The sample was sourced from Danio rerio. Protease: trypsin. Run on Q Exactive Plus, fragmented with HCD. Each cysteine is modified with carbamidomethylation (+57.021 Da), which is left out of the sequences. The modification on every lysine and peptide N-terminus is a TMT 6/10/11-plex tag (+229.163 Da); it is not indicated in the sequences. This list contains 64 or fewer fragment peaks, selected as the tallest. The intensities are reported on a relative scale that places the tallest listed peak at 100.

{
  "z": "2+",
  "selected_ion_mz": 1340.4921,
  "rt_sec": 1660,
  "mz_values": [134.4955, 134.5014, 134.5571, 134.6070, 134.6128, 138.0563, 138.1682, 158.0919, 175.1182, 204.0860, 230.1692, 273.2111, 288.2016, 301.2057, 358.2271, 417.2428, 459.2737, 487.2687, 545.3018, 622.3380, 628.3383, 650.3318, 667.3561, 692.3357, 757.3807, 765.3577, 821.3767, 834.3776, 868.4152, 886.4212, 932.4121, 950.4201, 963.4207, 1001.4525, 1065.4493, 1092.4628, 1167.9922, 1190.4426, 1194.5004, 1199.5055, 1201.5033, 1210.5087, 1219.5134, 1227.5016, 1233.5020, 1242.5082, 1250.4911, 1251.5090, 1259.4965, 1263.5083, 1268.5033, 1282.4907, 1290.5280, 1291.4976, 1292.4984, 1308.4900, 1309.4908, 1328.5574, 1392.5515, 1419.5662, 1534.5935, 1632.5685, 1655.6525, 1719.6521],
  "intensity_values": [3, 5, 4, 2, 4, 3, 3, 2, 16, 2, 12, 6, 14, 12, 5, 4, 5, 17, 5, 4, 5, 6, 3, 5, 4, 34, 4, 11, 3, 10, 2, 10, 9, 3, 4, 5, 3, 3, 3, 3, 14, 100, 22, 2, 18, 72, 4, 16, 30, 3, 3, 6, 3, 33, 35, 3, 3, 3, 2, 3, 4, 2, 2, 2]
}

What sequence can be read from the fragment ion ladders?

In neutral form, the 2+ precursor at m/z 1340.4921 has a mass of 2678.970 Da.

y series from the C-terminal end, starting value H2O + H+ (19.018):
y1 175.1182: +156.1004 = R
y2 288.2016: +113.0834 = L/I
y3 417.2428: +129.0412 = E
y4 545.3018: +128.0590 = Q
y5 692.3357: +147.0339 = M(+15.99)
y6 821.3767: +129.0410 = E
y7 950.4201: +129.0434 = E
y8 1065.4493: +115.0292 = D
From the final y ion to the whole peptide (MH+): 1614.53 = a gap (residues unknown)

Beginning at a proton (1.007), read the b ions from the N-terminus:
b1 301.2057: +300.1984 = A with the terminal +229.16
b2 358.2271: +57.0214 = G
b3 487.2687: +129.0416 = E
b4 650.3318: +163.0631 = Y
b5 765.3577: +115.0259 = D
b? 1190.4426: +425.0849 = a gap (residues unknown)

Given the precursor mass, the b ion at 1190.4426 and the y ion at 1065.4493 break bonds that are 425.09 apart: a gap (residues unknown)

These steps get as far as AGEYD<425.0849><425.09>DEEM[+15.9949]QELR, leaving the gaps open. Leu and Ile weigh the same, so both are written L.

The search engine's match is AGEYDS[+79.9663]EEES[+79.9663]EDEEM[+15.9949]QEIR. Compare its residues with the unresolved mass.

S[+79.9663]EE weighs 425.084, for the gap of 425.0849.
ES[+79.9663]E weighs 425.084, for the gap of 425.09.
Total: 2678.966 Da calculated, 2678.970 Da from the precursor.

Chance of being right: 99%
Ions assigned:
  158.0919 y1-17
  175.1182 y1
  230.1692 whole tag
  273.2111 a1
  288.2016 y2
  301.2057 b1
  358.2271 b2
  417.2428 y3
  459.2737 a3
  487.2687 b3
  545.3018 y4
  622.3380 a4
  628.3383 y5-64
  650.3318 b4
  692.3357 y5
  757.3807 y6-64
  765.3577 b5
  821.3767 y6
  834.3776 b6-98
  886.4212 y7-64
  932.4121 y7-18
  950.4201 y7
  963.4207 b7-98
  1001.4525 y8-64
  1065.4493 y8
  1092.4628 b8-98
  1190.4426 b8
  1263.5083 y10-98
  1291.4976 p-98^2
  1308.4900 p-64^2
  1392.5515 y11-98
  1632.5685 b12-98